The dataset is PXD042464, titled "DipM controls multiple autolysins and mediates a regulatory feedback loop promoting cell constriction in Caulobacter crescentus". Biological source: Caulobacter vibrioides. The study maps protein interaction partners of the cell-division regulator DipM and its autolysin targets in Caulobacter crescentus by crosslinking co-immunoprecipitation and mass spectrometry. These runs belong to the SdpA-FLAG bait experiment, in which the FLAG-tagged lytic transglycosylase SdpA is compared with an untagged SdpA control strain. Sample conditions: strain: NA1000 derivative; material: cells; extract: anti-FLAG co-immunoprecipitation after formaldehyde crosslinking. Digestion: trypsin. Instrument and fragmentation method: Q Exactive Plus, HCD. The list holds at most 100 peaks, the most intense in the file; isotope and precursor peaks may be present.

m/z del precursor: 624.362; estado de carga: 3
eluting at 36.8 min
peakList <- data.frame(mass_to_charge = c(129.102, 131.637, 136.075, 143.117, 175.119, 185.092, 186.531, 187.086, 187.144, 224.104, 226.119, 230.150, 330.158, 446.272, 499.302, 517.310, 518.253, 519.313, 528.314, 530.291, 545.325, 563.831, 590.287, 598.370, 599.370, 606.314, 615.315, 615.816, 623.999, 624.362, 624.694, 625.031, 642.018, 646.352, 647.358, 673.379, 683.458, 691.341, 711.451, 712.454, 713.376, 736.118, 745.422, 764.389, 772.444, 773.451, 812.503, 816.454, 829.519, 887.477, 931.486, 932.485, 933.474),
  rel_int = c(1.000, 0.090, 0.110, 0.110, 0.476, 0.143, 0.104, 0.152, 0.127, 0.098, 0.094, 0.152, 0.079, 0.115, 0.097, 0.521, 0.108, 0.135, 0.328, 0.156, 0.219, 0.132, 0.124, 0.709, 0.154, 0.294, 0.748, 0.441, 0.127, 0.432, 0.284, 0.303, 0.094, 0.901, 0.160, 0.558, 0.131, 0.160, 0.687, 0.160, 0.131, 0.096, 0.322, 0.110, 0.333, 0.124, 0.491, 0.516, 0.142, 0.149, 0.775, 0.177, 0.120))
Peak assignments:
| m/z | ion |
|---|---|
| 175.119 | y1 +R |
| 446.272 | y4 +ISA |
| 517.310 | y5 +A |
| 646.352 | y6 +E |
| 745.422 | y7 +V |
| 816.454 | y8 +A |
| 931.486 | y9 +D |
| 530.291 | y10++ +K |
| 499.302 | b4 |
| 598.370 | b5 +V |
| 711.451 | b6 +L |
| 812.503 | b7 +T |
| 528.314 | b9++ +KD |
| 563.831 | b10++ +A |
| 519.313 | b9-H2O++ |
| 683.458 | a6 |
| 624.362 | parent+++ |
| 230.150 | int TK |
| 599.370 | b5 iso1 |
| 624.694 | parent+++ iso1 |
| 625.031 | parent+++ iso2 |
| 647.358 | y6 iso1 |
| 712.454 | b6 iso1 |
| 932.485 | y9 iso1 |
What it could be:
#1 RQTLVLTKDAVEAISAR (prob. 99%)
Modifications: none
Share of listed intensity explained: 57%
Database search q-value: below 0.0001
Source protein: Large ribosomal subunit protein uL4 (rplD, B8H4D5)
Measured neutral mass: 1870.064 Da